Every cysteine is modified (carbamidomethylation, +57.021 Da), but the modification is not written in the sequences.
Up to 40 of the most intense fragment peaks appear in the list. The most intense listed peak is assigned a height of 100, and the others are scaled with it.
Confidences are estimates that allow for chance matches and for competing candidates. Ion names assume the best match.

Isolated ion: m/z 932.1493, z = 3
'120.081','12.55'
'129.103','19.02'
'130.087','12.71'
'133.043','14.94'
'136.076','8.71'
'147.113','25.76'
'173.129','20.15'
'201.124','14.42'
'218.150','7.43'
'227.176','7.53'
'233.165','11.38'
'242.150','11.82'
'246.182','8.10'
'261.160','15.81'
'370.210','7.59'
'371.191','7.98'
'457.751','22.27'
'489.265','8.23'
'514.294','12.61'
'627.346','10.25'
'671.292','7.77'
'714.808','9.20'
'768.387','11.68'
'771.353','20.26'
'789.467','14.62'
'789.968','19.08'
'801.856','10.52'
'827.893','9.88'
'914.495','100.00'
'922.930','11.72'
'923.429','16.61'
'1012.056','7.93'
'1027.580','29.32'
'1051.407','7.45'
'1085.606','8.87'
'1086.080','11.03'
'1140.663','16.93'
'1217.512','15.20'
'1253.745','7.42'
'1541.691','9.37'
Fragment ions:
- y1, 147.113
- y2, 218.150
- y8, 914.495
- y8++, 457.751
- y9, 1027.580
- y9++, 514.294
- y10, 1140.663
- y11, 1253.745
- y15++, 789.467
- y19++, 1012.056
- b2, 201.124
- b10, 1217.512
- b13++, 714.808
- b14, 1541.691
- b14++, 771.353
- b15++, 827.893
- y1-H2O, 129.103
- y1-NH3, 130.087
- a2, 173.129
- internal LL, 227.176
- Imm-F, 120.081
- Imm-C(cam), 133.043
- Imm-Y, 136.076
- y15++ 13C, 789.968
Plausible peptides:
#1 SLCTYFSDKDPGGLLLLPEKNDLAK (prob. 90%)
Elemental formula: C125H200N30O40S | Precursor mass error: +0.1 ppm | Explained intensity: 72% | Cleavages seen: 10 of 24 | Protein: Zinc finger ZZ-type and EF-hand domain-containing protein 1 (ZZEF1, O43149) | Location: 899-923 | Species: Homo sapiens | Order taken from the database: S1-L2, C3-F6, S7-D10, P11-G13, P18-L23

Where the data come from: This sample is of Homo sapiens origin. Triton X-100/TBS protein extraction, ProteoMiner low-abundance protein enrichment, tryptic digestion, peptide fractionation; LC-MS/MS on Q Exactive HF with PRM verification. Enzymatic digestion was performed using trypsin. Frag. method: HCD.